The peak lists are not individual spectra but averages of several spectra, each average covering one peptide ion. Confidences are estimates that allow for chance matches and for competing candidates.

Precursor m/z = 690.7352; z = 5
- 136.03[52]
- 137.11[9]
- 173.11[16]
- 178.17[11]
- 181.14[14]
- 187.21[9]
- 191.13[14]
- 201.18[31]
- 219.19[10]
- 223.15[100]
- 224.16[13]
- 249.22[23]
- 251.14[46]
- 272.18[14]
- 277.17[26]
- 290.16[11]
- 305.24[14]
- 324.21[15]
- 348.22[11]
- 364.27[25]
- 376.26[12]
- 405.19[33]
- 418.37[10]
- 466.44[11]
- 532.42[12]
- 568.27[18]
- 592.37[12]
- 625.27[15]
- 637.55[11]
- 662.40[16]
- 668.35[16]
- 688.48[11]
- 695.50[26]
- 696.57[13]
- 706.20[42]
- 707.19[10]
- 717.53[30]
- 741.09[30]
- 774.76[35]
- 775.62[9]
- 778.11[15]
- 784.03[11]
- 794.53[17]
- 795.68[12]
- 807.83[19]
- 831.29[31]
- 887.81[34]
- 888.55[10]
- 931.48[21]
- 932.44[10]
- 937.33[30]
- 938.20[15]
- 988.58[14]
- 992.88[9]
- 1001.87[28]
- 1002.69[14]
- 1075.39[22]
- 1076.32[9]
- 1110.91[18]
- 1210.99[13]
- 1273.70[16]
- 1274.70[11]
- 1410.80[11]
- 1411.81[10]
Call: SYLYC(cam)EDVAEAFEVILHHGEVGHVYNIGTK
Match confidence: 0.99
Intensity explained: 66% | Backbone bonds with an ion: 19 of 29
Assignments:
305.24 → y3+
418.37 → y4+
532.42 → y5+
695.50 → y6+
348.22 → y6++
794.53 → y7+
988.58 → y9+
1273.70 → y12+
637.55 → y12++
1410.80 → y13+
706.20 → y13++
774.76 → y14++
831.29 → y15++
887.81 → y16++
592.37 → y16+++
937.33 → y17++
625.27 → y17+++
1001.87 → y18++
668.35 → y18+++
1075.39 → y19++
717.53 → y19+++
1110.91 → y20++
741.09 → y20+++
784.03 → y21+++
1210.99 → y22++
807.83 → y22+++
251.14 → b2+
364.27 → b3+
223.15 → a2+
466.44 → y8++ or b7++
931.48 → y8+ or b7+
136.03 → immonium Y
696.57 → y6+ 13C
1274.70 → y12+ 13C
1411.81 → y13+ 13C

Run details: The specimen is from Zea mays. Spectra were acquired by HCD fragmentation. Low-resolution MS/MS; allow 0.5 m/z on fragment masses.